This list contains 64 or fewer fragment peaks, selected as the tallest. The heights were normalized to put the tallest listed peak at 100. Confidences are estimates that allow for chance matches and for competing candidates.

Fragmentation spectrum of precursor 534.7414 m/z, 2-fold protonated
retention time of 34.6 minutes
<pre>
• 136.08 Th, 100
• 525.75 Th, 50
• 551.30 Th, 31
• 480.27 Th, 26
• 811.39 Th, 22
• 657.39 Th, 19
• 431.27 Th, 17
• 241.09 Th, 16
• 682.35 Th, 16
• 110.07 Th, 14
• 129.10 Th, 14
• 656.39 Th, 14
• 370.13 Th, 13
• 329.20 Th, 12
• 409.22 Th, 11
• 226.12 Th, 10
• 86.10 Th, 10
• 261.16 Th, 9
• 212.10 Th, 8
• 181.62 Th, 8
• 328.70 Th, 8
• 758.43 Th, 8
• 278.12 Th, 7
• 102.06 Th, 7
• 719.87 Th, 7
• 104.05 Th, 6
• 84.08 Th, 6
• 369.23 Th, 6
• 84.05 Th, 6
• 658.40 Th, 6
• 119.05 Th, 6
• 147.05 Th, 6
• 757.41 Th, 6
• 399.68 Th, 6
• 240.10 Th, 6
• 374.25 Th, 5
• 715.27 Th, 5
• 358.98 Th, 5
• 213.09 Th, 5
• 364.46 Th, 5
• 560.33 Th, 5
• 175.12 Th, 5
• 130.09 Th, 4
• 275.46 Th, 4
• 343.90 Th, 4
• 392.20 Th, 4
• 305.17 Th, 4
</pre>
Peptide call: QEEMAASFR [0.99]
Calculated monoisotopic mass: 1067.4706 Da
Mass error: -2.2 ppm
Intensity explained: 39%
Fragment annotation: y1 = 175.12 | y3 = 409.22 | y4 = 480.27 | y5 = 551.30 | y6 = 682.35 | y7 = 811.39 | y2-NH3 = 305.17 | y3-NH3 = 392.20 | b2-H2O = 240.10 | b2-NH3 = 241.09 | b3-NH3 = 370.13 | precursor-H2O²⁺ = 525.75 | imm(E-H2O) = 84.05 | imm(E) = 102.06 | imm(M) = 104.05

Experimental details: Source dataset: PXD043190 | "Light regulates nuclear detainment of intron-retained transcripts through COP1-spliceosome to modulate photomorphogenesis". This sample is of Arabidopsis thaliana origin. Recorded for this sample: genotype: DCS3 overexpression (HA tag); treatment: immunoprecipitation bait DCS3 (HA tag). Digestion was done with trypsin. Fragmentation: HCD; instrument: Orbitrap Fusion.